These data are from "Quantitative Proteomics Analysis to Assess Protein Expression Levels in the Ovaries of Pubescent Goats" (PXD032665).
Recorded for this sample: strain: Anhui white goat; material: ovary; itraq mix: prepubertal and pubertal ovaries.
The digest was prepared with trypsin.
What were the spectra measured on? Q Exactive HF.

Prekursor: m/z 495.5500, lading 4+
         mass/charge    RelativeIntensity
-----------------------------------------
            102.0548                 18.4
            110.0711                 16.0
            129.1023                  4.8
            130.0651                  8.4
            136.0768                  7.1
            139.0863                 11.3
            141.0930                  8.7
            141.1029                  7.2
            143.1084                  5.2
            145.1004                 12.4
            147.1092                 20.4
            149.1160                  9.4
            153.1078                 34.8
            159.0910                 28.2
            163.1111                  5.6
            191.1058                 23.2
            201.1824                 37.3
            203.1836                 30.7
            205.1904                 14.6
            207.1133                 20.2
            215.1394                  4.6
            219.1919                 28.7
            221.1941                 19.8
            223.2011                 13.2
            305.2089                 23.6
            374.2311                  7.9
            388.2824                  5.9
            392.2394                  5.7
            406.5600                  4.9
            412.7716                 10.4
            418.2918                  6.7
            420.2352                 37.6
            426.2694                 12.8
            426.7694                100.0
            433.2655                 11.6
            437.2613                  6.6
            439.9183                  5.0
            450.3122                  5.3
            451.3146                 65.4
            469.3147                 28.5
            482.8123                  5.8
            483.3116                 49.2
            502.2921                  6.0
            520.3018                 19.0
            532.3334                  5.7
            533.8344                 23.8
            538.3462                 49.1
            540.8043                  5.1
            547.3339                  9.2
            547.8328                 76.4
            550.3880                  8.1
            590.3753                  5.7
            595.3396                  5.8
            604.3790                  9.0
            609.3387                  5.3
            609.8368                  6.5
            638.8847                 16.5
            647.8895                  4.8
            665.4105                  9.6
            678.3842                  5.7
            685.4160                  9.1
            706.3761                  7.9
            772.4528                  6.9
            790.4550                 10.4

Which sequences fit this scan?
(+304.21)-DK(+304.21)LELSFSK(+304.21)
Confidence: almost certain, 99%

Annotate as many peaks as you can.
imm E 102.0548, intact tag 305.2089, a1+ 392.2394, b1+ 420.2352, b2++ 426.7694, y1+ 451.3146, b3++ 483.3116, y2+ 538.3462, b4++ 547.8328, b5++ 604.3790, b6-H2O++ 638.8847, b6++ 647.8895, y3+ 685.4160

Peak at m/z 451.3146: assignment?
The ion at m/z 451.3146 is y1+, corresponding to the last residue (K), charge 1+.

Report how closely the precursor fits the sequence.
The m/z should be 495.5540 in theory, so the error is -8.0 ppm.

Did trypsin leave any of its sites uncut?
No cut occurred after K2, so the count is 1.

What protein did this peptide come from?
N-myc and STAT interactor (NMI, A0A8C2NH82), residues 226 to 234.